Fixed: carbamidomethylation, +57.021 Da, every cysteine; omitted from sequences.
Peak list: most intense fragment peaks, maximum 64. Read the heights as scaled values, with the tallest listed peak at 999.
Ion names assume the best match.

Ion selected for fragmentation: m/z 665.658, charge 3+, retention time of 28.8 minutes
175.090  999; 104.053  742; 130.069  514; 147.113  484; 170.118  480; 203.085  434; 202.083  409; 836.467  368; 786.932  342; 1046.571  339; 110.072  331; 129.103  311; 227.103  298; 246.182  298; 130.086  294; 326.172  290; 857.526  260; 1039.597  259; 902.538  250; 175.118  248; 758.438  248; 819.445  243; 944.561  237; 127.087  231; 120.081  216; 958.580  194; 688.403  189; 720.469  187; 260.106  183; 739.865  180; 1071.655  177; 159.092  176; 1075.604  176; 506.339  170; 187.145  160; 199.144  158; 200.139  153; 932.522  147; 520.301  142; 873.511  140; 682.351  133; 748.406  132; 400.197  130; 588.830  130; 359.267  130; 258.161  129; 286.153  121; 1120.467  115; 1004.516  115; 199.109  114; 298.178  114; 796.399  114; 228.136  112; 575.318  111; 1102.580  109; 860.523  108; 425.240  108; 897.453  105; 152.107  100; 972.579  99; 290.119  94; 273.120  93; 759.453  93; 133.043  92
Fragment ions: 104.053 = Imm-M, 110.072 = Imm-H, 120.081 = Imm-F, 129.103 = y1-18, 130.086 = y1-17, 133.043 = Imm-C(cam), 147.113 = y1, 175.090 = a2, 203.085 = b2, 246.182 = y2, 273.120 = internal ASN, 290.119 = b3, 359.267 = y3, 506.339 = y4, 682.351 = y10^2+, 720.469 = y5, 739.865 = y11^2+, 796.399 = y12^2+, 857.526 = y6, 944.561 = y7, 1075.604 = y8
Peptide: MASNLDCQMSHK[hydroxyisobutyryl]FLVK
Confidence: 90%
Alternatives: none
Mods: hydroxyisobutyrylation on K12
Elemental formula: C85H139N23O26S3
Calculated monoisotopic mass: 1993.9424 Da
Explained intensity: 42%
Bonds covered: 13 of 15
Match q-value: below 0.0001
Neutral mass: 1993.952 Da
Order not fixed by the main ion series: M1-A2, C7-Q8

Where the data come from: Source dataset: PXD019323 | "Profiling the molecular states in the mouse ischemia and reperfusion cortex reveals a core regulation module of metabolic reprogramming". The analysed material came from Mus musculus. The peptides come from proteins digested with trypsin. The peptide ions were fragmented by HCD; the mass spectrometer was Q Exactive Plus.